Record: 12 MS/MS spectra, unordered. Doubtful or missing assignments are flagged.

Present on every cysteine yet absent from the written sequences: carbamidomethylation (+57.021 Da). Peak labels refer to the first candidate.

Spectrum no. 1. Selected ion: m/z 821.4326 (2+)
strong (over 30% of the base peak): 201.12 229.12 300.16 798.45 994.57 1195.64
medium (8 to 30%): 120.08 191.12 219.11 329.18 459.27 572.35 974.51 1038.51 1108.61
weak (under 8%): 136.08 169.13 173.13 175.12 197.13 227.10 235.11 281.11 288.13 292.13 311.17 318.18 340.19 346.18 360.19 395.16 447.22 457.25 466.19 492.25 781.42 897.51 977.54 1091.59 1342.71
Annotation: 175.12 y1, 346.18 y3, 459.27 y4, 572.35 y5, 798.45 y7, 897.51 y8, 994.57 y9, 1108.61 y10, 1195.64 y11, 1342.71 y12, 229.12 b2, 300.16 b3, 447.22 b4, 781.42 y7-NH3, 977.54 y9-NH3, 1091.59 y10-NH3, 201.12 a2, 169.13 internal PV-CO, 191.12 internal AF-CO, 197.13 internal PV, 219.11 internal AF, 227.10 internal PE, 235.11 internal FS, 311.17 internal NPV, 340.19 internal PEI, 120.08 F immonium
Sequence: DIAFSNPVPEIINGR (prob. 99%)
Share of listed intensity explained: 87%
Cleavages seen: 11 of 14
Neutral mass: 1640.851 Da

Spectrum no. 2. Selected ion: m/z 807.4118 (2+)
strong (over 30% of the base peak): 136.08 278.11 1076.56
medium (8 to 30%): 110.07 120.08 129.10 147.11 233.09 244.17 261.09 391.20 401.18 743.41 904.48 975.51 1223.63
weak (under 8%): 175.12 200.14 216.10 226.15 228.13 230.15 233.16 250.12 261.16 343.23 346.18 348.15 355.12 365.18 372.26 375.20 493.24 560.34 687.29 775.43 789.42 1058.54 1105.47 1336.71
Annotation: 147.11 y1, 244.17 y2, 372.26 y3, 560.34 y5, 775.43 y7, 904.48 y8, 975.51 y9, 1076.56 y10, 1223.63 y11, 1336.71 y12, 278.11 b2, 391.20 b3, 129.10 y1-H2O, 226.15 y2-H2O, 1058.54 y10-H2O, 261.09 b2-NH3, 250.12 a2, 200.14 internal NL-CO, 216.10 internal NT, 228.13 internal NL, 230.15 internal TK, 233.16 internal LF-CO, 261.16 internal LF, 375.20 internal NLF, 120.08 F immonium, 136.08 Y immonium
Sequence: YNLFTAENTSTKPK (prob. 99%)
Share of listed intensity explained: 80%
Cleavages seen: 10 of 13
Neutral mass: 1612.809 Da

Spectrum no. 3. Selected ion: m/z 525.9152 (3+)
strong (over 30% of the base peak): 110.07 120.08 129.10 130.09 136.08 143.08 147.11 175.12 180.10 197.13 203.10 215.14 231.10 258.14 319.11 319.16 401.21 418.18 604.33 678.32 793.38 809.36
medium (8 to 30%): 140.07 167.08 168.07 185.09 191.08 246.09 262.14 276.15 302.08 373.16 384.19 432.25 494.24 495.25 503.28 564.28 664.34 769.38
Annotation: 147.11 y1, 276.15 y2, 769.38 y6, 231.10 b2, 129.10 y1-H2O, 130.09 y1-NH3, 258.14 y2-H2O, 203.10 a2, 494.24 internal HQLD, 110.07 H immonium
Sequence: TESMGSTIHQLDEK (prob. 90%)
Share of listed intensity explained: 28%
Cleavages seen: 4 of 13
Neutral mass: 1574.724 Da

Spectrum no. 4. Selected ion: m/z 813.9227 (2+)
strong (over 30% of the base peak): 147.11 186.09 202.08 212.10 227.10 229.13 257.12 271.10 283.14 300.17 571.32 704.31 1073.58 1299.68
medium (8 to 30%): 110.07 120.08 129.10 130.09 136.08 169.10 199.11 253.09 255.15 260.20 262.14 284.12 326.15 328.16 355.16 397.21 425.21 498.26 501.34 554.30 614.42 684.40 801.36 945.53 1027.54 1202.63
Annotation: 147.11 y1, 260.20 y2, 501.34 y4, 614.42 y5, 945.53 y8, 1073.58 y10, 1202.63 y11, 1299.68 y12, 186.09 b3, 257.12 b4, 328.16 b5, 425.21 b6, 129.10 y1-H2O, 130.09 y1-NH3, 229.13 a4, 300.17 a5, 355.16 internal APEG
Sequence: AGGAAPEGASEDLIQLK (prob. 99%)
Share of listed intensity explained: 48%
Cleavages seen: 10 of 16
Neutral mass: 1625.831 Da

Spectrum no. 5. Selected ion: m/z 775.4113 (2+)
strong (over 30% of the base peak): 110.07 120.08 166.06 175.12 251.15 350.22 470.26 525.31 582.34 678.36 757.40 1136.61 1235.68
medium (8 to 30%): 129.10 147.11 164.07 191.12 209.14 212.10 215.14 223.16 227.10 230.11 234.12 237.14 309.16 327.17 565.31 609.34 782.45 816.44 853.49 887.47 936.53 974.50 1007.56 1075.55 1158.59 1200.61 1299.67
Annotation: 175.12 y1, 582.34 y5, 782.45 y7, 853.49 y8, 1200.61 y11, 1299.67 y12, 251.15 b2, 350.22 b3, 565.31 y5-NH3, 936.53 y9-CH4SO, 1007.56 y10-CH4SO, 1136.61 y11-CH4SO, 1235.68 y12-CH4SO, 223.16 a2, 309.16 internal PPN, 110.07 H immonium
Sequence: IHVEAM[Oxidation]ASLPPNVR (prob. 90%)
Share of listed intensity explained: 47%
Cleavages seen: 6 of 13
Taxon: Spodoptera frugiperda
Neutral mass: 1548.808 Da

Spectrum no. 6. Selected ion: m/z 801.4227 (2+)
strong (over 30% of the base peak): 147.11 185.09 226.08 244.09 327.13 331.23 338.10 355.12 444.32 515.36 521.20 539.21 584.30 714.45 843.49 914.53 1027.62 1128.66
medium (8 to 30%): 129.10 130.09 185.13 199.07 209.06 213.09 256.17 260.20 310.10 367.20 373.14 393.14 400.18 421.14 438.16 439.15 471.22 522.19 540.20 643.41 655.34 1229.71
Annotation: 147.11 y1, 260.20 y2, 331.23 y3, 444.32 y4, 515.36 y5, 643.41 y6, 714.45 y7, 843.49 y8, 914.53 y9, 1027.62 y10, 1128.66 y11, 1229.71 y12, 244.09 b2, 373.14 b3, 129.10 y1-H2O, 130.09 y1-NH3, 226.08 b2-H2O, 355.12 b3-H2O, 185.13 internal LA, 256.17 internal ALA, 400.18 internal AEAQ
Sequence: ENETTLAEAQALAIK (prob. 99%)
Share of listed intensity explained: 64%
Cleavages seen: 13 of 14
Neutral mass: 1600.831 Da

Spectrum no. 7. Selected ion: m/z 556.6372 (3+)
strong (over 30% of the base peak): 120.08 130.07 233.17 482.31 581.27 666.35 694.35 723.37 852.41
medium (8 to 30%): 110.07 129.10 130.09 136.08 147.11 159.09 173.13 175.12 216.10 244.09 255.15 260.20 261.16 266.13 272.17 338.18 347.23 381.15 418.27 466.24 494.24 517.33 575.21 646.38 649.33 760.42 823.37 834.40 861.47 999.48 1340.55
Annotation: 147.11 y1, 260.20 y2, 347.23 y3, 418.27 y4, 517.33 y5, 646.38 y6, 760.42 y7, 861.47 y8, 338.18 b3, 466.24 b4, 581.27 b5, 694.35 b6, 129.10 y1-H2O, 130.09 y1-NH3, 173.13 a2, 666.35 a6, 381.15 internal HQD, 494.24 internal HQDI, 110.07 H immonium
Sequence: TVHQDILTNEVASLK (prob. 99%)
Share of listed intensity explained: 43%
Cleavages seen: 12 of 14
Neutral mass: 1666.890 Da

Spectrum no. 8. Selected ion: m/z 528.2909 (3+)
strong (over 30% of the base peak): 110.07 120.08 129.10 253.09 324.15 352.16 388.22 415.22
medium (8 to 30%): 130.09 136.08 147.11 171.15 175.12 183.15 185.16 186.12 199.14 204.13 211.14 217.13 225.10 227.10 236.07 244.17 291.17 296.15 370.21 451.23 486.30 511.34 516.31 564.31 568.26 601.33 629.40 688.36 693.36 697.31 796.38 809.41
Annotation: 147.11 y1, 204.13 y2, 291.17 y3, 388.22 y4, 516.31 y5, 629.40 y6, 253.09 b2, 352.16 b3, 451.23 b4, 564.31 b5, 693.36 b6, 129.10 y1-H2O, 130.09 y1-NH3, 186.12 y2-H2O, 370.21 y4-H2O, 225.10 a2, 171.15 internal VV-CO, 199.14 internal VV, 486.30 internal FIKP, 110.07 H immonium, 120.08 F immonium
Sequence: DHVVIENFIKPSGK (prob. 99%)
Share of listed intensity explained: 61%
Cleavages seen: 11 of 13
Taxon: Spodoptera frugiperda
Neutral mass: 1581.851 Da

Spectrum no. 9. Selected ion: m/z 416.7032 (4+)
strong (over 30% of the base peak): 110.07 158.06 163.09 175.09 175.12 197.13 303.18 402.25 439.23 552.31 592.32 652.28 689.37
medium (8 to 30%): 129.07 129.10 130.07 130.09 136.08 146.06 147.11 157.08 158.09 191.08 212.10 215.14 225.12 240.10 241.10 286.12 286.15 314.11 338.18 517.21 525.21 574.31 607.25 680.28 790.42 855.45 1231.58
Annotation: 175.12 y1, 158.09 y1-NH3, 110.07 H immonium
Sequence: LPGHNGSVNDVDFHR (prob. 60%); or EIERMPDKM[Oxidation]EEIK (prob. 5%)
Neutral mass: 1662.784 Da

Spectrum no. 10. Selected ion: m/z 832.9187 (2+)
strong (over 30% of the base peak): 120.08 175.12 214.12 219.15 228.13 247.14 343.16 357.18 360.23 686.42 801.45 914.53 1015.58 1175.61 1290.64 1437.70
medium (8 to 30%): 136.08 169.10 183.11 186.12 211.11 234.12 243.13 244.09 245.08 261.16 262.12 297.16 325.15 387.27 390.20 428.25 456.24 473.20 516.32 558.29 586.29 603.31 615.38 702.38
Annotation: 175.12 y1, 387.27 y3, 516.32 y4, 615.38 y5, 686.42 y6, 801.45 y7, 914.53 y8, 1015.58 y9, 1175.61 y10, 1290.64 y11, 1437.70 y12, 228.13 b2, 211.11 b2-NH3, 473.20 b4-NH3, 234.12 internal NF-CO, 262.12 internal NF, 120.08 F immonium
Sequence: LNFDCTIDAVEVLR (prob. 99%)
Share of listed intensity explained: 54%
Cleavages seen: 11 of 13
Neutral mass: 1663.823 Da

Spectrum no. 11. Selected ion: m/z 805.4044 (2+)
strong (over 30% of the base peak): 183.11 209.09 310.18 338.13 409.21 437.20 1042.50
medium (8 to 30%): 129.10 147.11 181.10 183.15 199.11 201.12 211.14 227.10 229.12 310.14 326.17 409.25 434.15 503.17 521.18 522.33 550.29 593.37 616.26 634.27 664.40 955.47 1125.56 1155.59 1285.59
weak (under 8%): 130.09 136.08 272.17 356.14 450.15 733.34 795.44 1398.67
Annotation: 147.11 y1, 310.18 y2, 409.25 y3, 522.33 y4, 593.37 y5, 664.40 y6, 795.44 y7, 955.47 y8, 1042.50 y9, 1155.59 y10, 227.10 b2, 356.14 b3, 129.10 y1-H2O, 130.09 y1-NH3, 209.09 b2-H2O, 338.13 b3-H2O, 437.20 b4-H2O, 550.29 b5-H2O, 199.11 a2, 183.11 internal LS-H2O, 201.12 internal LS, 229.12 internal EV, 326.17 internal PEV, 434.15 internal CMAA, 450.15 internal SCMA, 136.08 Y immonium
Sequence: EPEVLSCMAAIVYK (prob. 99%)
Share of listed intensity explained: 70%
Cleavages seen: 12 of 13
Neutral mass: 1608.794 Da

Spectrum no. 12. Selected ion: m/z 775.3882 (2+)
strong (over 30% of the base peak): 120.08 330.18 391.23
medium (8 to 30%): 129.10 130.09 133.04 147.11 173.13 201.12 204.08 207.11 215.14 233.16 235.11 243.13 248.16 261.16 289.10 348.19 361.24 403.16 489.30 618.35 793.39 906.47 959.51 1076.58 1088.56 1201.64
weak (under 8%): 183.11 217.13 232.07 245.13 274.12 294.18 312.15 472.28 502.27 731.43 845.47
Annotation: 147.11 y1, 294.18 y2, 391.23 y3, 793.39 y6, 906.47 y7, 1076.58 y9, 243.13 b2, 403.16 b3, 129.10 y1-H2O, 130.09 y1-NH3, 502.27 y4-H2O, 215.14 a2, 204.08 internal CA-CO, 217.13 internal PF-CO, 232.07 internal CA, 245.13 internal PF, 274.12 internal IC, 289.10 internal CAG, 120.08 F immonium, 133.04 C(cam) immonium
Sequence: IECAGIICLEPFK (prob. 99%)
Share of listed intensity explained: 59%
Cleavages seen: 8 of 12
Neutral mass: 1548.762 Da

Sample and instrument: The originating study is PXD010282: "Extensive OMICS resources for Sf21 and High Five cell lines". The study covers Spodoptera frugiperda and Trichoplusia ni. The enzyme used for digestion was trypsin. Note that fragments of known charge are reported as if singly charged.